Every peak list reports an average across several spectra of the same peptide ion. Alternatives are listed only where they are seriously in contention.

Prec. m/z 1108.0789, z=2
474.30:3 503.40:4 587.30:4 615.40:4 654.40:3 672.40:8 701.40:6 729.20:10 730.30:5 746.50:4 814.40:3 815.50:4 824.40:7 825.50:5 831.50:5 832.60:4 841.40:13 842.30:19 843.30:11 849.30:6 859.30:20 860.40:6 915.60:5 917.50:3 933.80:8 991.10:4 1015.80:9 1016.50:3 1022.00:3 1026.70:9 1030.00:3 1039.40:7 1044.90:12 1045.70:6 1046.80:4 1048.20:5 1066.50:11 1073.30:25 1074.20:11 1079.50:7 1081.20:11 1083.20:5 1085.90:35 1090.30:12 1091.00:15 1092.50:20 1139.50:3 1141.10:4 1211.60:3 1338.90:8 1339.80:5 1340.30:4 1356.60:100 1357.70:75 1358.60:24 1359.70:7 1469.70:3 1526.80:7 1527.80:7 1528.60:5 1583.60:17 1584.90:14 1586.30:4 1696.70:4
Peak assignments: 503.40 (y5), 915.60 (y8 +FQH), 1356.60 (y12), 1469.70 (y13 +I), 1526.80 (y14 +G), 1583.60 (y15 +G), 1696.70 (y16 +L), 1015.80 (y19++ +YGI), 859.30 (b9), 615.40 (b6-NH3), 672.40 (b7-NH3), 729.20 (b8-NH3), 841.40 (b9-H2O), 842.30 (b9-NH3), 1066.50 (b11-H2O), 831.50 (a9), 933.80 (y18++ or b18-H2O++), 730.30 (b8-NH3 13C), 843.30 (b9-NH3 13C), 860.40 (b9 13C), 1357.70 (y12 13C), 1527.80 (y14 13C)
Interpretation: NAYGILGGIPQSEFQHATIAK
Assignment confidence: very strong, 99%
Formula: C100H155N27O30
Calculated mass: 2214.1433 Da
Intensity explained: 51%
From protein: Inducible lysine decarboxylase (cadA, P0A9H3)
Residues: 267-287
Taxon: Escherichia coli
Order taken from the database: N1-A2, Y3-I5, P10-E13, F14-H16, A17-K21

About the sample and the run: Species sampled: Escherichia coli. The peptide ions were fragmented by CID. Fragment tolerance: 0.5 m/z.